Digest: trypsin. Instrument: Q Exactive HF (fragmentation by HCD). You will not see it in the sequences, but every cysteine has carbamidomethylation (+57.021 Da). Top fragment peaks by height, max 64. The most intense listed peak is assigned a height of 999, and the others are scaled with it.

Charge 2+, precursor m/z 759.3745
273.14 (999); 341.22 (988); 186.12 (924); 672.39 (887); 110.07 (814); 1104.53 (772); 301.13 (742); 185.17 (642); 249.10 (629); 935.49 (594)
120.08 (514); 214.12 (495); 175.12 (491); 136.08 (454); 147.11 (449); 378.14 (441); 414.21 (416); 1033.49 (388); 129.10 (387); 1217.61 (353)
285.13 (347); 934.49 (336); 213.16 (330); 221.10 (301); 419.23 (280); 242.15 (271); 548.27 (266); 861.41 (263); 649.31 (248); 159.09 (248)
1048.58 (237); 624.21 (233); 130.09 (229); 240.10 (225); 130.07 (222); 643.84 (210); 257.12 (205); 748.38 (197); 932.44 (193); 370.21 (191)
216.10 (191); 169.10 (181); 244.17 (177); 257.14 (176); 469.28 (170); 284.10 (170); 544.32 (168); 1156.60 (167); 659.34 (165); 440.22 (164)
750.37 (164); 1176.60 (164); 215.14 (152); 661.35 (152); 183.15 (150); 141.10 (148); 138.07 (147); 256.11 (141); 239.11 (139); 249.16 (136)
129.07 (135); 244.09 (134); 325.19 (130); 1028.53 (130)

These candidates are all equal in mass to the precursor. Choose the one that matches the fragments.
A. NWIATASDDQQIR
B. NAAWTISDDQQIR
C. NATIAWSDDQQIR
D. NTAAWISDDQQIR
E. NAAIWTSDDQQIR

A fits best.

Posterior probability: 99%
Labelled peaks:
ion	m/z
y1	175.12
y4	544.32
y5	659.34
y7	861.41
y8	932.44
y9	1033.49
y10	1104.53
y11	1217.61
b2	301.13
b3	414.21
b2-NH3	284.10
a2	273.14
parent-H2O++	750.37
int. QQI	370.21
W immonium	159.09